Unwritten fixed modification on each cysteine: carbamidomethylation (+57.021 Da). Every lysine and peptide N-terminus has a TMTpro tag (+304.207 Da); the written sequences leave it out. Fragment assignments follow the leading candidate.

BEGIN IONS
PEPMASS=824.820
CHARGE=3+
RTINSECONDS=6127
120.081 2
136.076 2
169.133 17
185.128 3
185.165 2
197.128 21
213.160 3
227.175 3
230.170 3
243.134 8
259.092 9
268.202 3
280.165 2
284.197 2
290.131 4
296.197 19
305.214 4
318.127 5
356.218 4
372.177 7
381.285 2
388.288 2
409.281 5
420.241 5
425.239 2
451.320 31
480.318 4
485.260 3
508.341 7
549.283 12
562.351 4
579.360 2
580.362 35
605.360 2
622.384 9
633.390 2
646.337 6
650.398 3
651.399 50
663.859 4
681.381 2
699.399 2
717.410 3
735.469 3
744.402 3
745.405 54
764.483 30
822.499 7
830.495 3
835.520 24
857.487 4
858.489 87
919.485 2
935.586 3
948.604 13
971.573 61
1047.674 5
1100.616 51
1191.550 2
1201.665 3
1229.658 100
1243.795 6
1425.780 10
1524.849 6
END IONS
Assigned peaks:
mz,ion
169.13,internal PV-CO
185.13,internal LA
185.17,internal VL-CO
197.13,internal PV
213.16,internal VL
227.18,internal LL
243.13,internal LE
259.09,internal EE
284.20,internal VLA
296.20,internal PVV
305.21,intact tag
356.22,internal LLE
372.18,internal LEE
409.28,internal PVVL
420.24,b1
425.24,internal EPVV
451.32,y1
480.32,internal PVVLA
485.26,internal LLEE
549.28,b2
562.35,y2-H2O
580.36,y2
633.39,y3-H2O
646.34,b3
651.40,y3
681.38,internal PVLLEE
717.41,a4
745.41,b4
764.48,y4
830.50,a5
835.52,y5
858.49,b5
948.60,y6
971.57,b6
1047.67,y7
1100.62,b7
1201.67,a8
1229.66,b8
1243.80,y9
1425.78,b10
1524.85,b11
Sequence: DEPVLLEEPVVLALAEK, probability 0.99
Modifications: only the fixed ones
Explained intensity: 90%
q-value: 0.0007
Organism: Rattus norvegicus
Neutral mass: 2471.438 Da

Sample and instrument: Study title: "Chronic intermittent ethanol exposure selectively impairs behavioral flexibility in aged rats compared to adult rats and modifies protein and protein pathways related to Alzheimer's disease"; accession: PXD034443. The origin of the sample is Rattus norvegicus. The sample: material: hippocampus; time: young adult (8 weeks old at start); tmt mix: ethanol gavage and water gavage rats; fraction: 19. Peptides were produced with trypsin as the protease. The mass spectrometer used for acquisition was Q Exactive HF.